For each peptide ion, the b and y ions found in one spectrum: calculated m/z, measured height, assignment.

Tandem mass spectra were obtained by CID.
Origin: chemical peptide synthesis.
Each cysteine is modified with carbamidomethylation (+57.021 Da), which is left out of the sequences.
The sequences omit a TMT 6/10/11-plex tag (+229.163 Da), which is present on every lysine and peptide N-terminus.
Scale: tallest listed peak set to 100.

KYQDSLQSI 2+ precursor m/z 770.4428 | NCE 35
347.1925, int 1 [y3] | 497.2921, int 87 [b4 2+] | 540.8081, int 19 [b5 2+] | 587.4281, int 7 [b1] | 597.3502, int 34 [b6 2+] | 661.3795, int 100 [b7 2+] |
662.3356, int 46 [y6] | 704.8954, int 62 [b8 2+] | 750.4915, int 2 [b2] | 878.5500, int 4 [b3] | 953.4575, int 1 [y8] | 993.5770, int 10 [b4] |
1080.6090, int 4 [b5] | 1193.6930, int 12 [b6] | 1321.7516, int 1 [b7]

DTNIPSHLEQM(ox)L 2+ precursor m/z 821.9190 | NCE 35
279.1373, int 3 [y2] | 345.1971, int 9 [b1] | 407.1959, int 4 [y3] | 446.2448, int 2 [b2] | 497.7614, int 16 [b7 2+] | 536.2385, int 2 [y4] |
542.2788, int 2 [y9 2+] | 554.3034, int 16 [b8 2+] | 560.2878, int 24 [b3] | 618.8247, int 26 [b9 2+] | 649.3225, int 7 [y5] | 673.3718, int 100 [b4] |
682.8540, int 59 [b10 2+] | 756.3717, int 56 [b11 2+] | 770.4246, int 4 [b5] | 786.3815, int 11 [y6] | 857.4566, int 17 [b6] | 873.4135, int 3 [y7] |
970.4662, int 65 [y8] | 994.5155, int 29 [b7] | 1083.5503, int 4 [y9] | 1107.5996, int 31 [b8] | 1236.6422, int 24 [b9] | 1298.6409, int 7 [y11] |
1364.7008, int 3 [b10]

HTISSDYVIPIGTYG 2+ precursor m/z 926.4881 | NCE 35
517.2612, int 3 [b7 2+] | 566.7955, int 7 [b8 2+] | 581.3608, int 1 [b3] | 607.3086, int 45 [y6] | 623.3375, int 6 [b9 2+] | 668.3929, int 1 [b4] |
671.8638, int 3 [b10 2+] | 720.3926, int 8 [y7] | 728.4059, int 2 [b11 2+] | 756.9166, int 3 [b12 2+] | 807.4404, int 4 [b13 2+] | 819.4611, int 2 [y8] |
870.4518, int 6 [b6] | 888.9721, int 11 [b14 2+] | 1033.5151, int 3 [b7] | 1132.5836, int 14 [b8] | 1245.6677, int 100 [b9] | 1455.8044, int 3 [b11]

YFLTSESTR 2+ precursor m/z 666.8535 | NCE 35
276.1666, int 5 [y2] | 363.1987, int 77 [y3] | 393.2336, int 60 [b1] | 470.7404, int 2 [y8 2+] | 492.2412, int 7 [y4] | 540.3019, int 49 [b2] |
579.2733, int 18 [y5] | 653.3860, int 58 [b3] | 680.3210, int 36 [y6] | 754.4337, int 43 [b4] | 793.4050, int 44 [y7] | 841.4657, int 22 [b5] |
940.4734, int 100 [y8] | 970.5083, int 92 [b6] | 1057.5403, int 27 [b7] | 1158.5880, int 15 [b8]

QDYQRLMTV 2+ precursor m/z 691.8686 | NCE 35
219.1339, int 2 [y2] | 358.2288, int 11 [b1] | 460.7430, int 30 [b5 2+] | 473.2557, int 100 [b2] | 513.2579, int 2 [y8 2+] | 517.2850, int 15 [b6 2+] |
582.8053, int 34 [b7 2+] | 619.3596, int 23 [y5] | 633.3291, int 45 [b8 2+] | 636.3190, int 21 [b3] | 747.4182, int 4 [y6] | 764.3776, int 9 [b4] |
910.4815, int 98 [y7] | 920.4788, int 2 [b5] | 1025.5084, int 23 [y8] | 1033.5629, int 2 [b6] | 1164.6033, int 4 [b7]

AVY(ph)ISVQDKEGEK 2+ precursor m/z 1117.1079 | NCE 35
376.2757, int 14 [y1] | 400.2757, int 9 [b2] | 505.3183, int 4 [y2] | 562.3398, int 18 [y3] | 643.3054, int 11 [b3] | 646.3665, int 3 [y7 2+] |
691.3824, int 10 [y4] | 695.9008, int 2 [y8 2+] | 739.4167, int 1 [y9 2+] | 756.3895, int 14 [b4] | 795.9588, int 4 [y10 2+] | 836.4416, int 2 [b10 2+] |
843.4215, int 3 [b5] | 917.4736, int 11 [y11 2+] | 929.4736, int 9 [b12 2+] | 942.4899, int 8 [b6] | 967.0078, int 14 [y12 2+] | 1048.6403, int 100 [y5] |
1070.5485, int 26 [b7] | 1163.6672, int 10 [y6] | 1185.5754, int 68 [b8] | 1291.7258, int 15 [y7] | 1390.7942, int 8 [y8] | 1477.8263, int 19 [y9] |
1542.8334, int 3 [b9] | 1590.9103, int 6 [y10] | 1671.8759, int 15 [b10] | 1833.9399, int 4 [y11] | 1857.9399, int 9 [b12] | 1933.0084, int 2 [y12]

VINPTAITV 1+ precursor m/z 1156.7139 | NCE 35
329.2386, int 3 [b1] | 442.3227, int 13 [b2] | 556.3656, int 39 [b3] | 601.3555, int 3 [y6] | 653.4184, int 4 [b4] | 715.3985, int 1 [y7] |
754.4661, int 21 [b5] | 825.5032, int 79 [b6] | 938.5872, int 100 [b7] | 1039.6349, int 40 [b8]

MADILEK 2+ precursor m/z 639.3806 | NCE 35
361.2107, int 15 [b1] | 376.2757, int 25 [y1] | 432.2478, int 10 [b2] | 505.3183, int 16 [y2] | 547.2748, int 100 [b3] | 618.4024, int 23 [y3] |
660.3588, int 20 [b4] | 731.4865, int 82 [y4] | 773.4429, int 17 [b5] | 846.5134, int 18 [y5] | 902.4855, int 22 [b6] | 917.5505, int 27 [y6]

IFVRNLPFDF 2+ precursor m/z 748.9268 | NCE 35
343.2543, int 3 [b1] | 430.2712, int 4 [b5 2+] | 486.8132, int 4 [b6 2+] | 490.3227, int 3 [b2] | 525.2344, int 4 [y4] | 535.3396, int 3 [b7 2+] |
589.3911, int 2 [b3] | 608.8738, int 4 [b8 2+] | 666.3873, int 100 [b9 2+] | 859.5352, int 2 [b5] | 908.4625, int 1 [y7] | 972.6192, int 6 [b6] |
1007.5309, int 2 [y8] | 1154.5994, int 7 [y9]

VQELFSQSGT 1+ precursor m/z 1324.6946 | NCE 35
586.3398, int 67 [b3] | 699.4238, int 86 [b4] | 846.4922, int 100 [b5] | 933.5243, int 56 [b6] | 996.4633, int 4 [y9] | 1061.5829, int 82 [b7] |
1148.6149, int 71 [b8] | 1205.6364, int 47 [b9]

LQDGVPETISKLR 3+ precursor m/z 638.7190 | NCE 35
288.2030, int 1 [y2] | 343.2543, int 8 [b1] | 366.7501, int 1 [y4 2+] | 423.2921, int 2 [y5 2+] | 471.3128, int 6 [b2] | 473.8160, int 58 [y6 2+] |
586.3398, int 100 [b3] | 643.3613, int 8 [b4] | 645.4609, int 2 [y3] | 664.9086, int 66 [y10 2+] | 722.4221, int 9 [y11 2+] | 732.4929, int 6 [y4] |
742.4297, int 36 [b5] | 786.4514, int 18 [y12 2+] | 813.9770, int 8 [b11 2+] | 845.5770, int 2 [y5] | 870.5190, int 21 [b12 2+] | 946.6247, int 4 [y6] |
968.5250, int 13 [b7] | 1069.5728, int 1 [b8] | 1075.6672, int 2 [y7] | 1172.7201, int 15 [y8]